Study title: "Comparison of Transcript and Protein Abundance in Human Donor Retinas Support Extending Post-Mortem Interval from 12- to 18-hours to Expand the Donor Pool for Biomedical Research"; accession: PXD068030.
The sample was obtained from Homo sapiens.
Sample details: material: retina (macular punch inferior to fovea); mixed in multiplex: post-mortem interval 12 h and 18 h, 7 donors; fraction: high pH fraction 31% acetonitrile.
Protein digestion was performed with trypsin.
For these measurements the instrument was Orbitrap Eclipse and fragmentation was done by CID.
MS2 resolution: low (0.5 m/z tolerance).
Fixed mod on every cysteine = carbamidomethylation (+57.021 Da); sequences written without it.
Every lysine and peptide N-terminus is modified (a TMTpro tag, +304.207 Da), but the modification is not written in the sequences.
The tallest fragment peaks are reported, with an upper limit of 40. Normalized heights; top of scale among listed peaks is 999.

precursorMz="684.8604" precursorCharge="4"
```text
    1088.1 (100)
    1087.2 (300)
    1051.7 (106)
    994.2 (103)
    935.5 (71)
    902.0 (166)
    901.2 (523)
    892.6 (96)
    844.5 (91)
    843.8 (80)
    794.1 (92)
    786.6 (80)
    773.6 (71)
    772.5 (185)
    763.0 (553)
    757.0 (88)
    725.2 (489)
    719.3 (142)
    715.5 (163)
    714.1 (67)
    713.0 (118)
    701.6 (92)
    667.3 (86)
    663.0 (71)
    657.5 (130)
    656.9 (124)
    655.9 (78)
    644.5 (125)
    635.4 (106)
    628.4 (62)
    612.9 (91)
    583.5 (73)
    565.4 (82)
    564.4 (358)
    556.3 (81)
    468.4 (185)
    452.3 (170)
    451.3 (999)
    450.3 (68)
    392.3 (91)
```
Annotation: 451.3 -> y1+ +K, 564.4 -> y2+ +L, 635.4 -> y3+ +A, 655.9 -> y8++, 713.0 -> y9++ +N, 786.6 -> y10++ +F, 843.8 -> y11++ +D, 644.5 -> b3+ +LLL, 715.5 -> b4+ +A, 772.5 -> b5+ +G, 935.5 -> b6+ +Y, 583.5 -> b8++ +DD, 656.9 -> b9++ +F, 794.1 -> b11++ +NC, 901.2 -> b13++ +N(+0.98)V, 994.2 -> b14++ +W, 1051.7 -> b15++ +D, 1087.2 -> b16++ +A, 452.3 -> y1+ iso1, 565.4 -> y2+ iso1, 773.6 -> b5+ iso1
Candidate sequences:
#1 LLLAGYDDFNCN(+0.98)VWDALK - 0.80
#2 LLLAGYDDFN(+0.98)CNVWDALK - 0.10
The peaks do not settle the modification site.
Organism: Homo sapiens